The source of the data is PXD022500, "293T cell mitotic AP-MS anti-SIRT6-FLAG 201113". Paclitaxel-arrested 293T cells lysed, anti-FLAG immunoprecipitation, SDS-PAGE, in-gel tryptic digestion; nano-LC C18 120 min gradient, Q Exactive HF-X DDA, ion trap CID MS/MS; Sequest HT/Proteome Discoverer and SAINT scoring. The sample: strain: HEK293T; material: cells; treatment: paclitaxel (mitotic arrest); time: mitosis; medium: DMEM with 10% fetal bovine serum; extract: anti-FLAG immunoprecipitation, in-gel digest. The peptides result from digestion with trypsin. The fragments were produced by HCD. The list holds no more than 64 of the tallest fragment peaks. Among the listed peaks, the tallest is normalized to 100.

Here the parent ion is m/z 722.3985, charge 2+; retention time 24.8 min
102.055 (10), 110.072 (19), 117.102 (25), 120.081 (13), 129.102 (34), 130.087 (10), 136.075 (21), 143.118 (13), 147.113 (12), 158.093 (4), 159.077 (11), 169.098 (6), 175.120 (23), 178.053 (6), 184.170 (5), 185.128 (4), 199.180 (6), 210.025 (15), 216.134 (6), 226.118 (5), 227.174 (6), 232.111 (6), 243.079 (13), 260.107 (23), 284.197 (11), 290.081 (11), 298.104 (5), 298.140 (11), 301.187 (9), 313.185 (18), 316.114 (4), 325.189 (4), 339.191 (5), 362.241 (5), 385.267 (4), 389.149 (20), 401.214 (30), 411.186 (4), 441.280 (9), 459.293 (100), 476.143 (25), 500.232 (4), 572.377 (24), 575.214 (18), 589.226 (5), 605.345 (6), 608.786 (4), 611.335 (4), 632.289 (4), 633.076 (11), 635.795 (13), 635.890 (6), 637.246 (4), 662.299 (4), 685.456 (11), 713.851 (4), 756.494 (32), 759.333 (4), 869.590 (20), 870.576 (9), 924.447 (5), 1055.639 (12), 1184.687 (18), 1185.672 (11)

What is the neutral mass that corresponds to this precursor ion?
Computed: 1442.782 Da. Method: (m/z − 1.00728) × 2.

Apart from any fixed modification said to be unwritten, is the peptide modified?
Yes. Reportable: carbamidomethylation on C2 and carbamidomethylation on E4.

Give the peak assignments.
147.113,y1 +K
362.241,y3 +SK
459.293,y4 +P
572.377,y5 +I
685.456,y6 +I
756.494,y7 +A
869.590,y8 +I
1055.639,y9 +E[Carbamidomethyl]
1184.687,y10 +E
260.107,b2 +VC[Carbamidomethyl]
389.149,b3 +E
575.214,b4 +E[Carbamidomethyl]
759.333,b6 +IA
129.102,y1-18
130.087,y1-17
441.280,y4-18
232.111,a2
185.128,internal IA
199.180,internal II-28
216.134,internal SK
227.174,internal II
290.081,internal C[Carbamidomethyl]E
298.104,internal EE[Carbamidomethyl]-18
313.185,internal PSK
316.114,internal EE[Carbamidomethyl]
476.143,internal C[Carbamidomethyl]EE[Carbamidomethyl]
500.232,internal EE[Carbamidomethyl]IA
589.226,internal C[Carbamidomethyl]EE[Carbamidomethyl]I
102.055,E immonium

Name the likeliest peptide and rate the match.
VC[Carbamidomethyl]EE[Carbamidomethyl]IAIIPSKK (very likely)

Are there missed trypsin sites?
After K11; 1 in total.

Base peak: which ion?
The annotation at m/z 459.293 is y4, which stands for the last 4 residues (PSKK), charge 1+.

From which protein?
Small ribosomal subunit protein eS17 (RPS17, P08708), residues 34 to 45.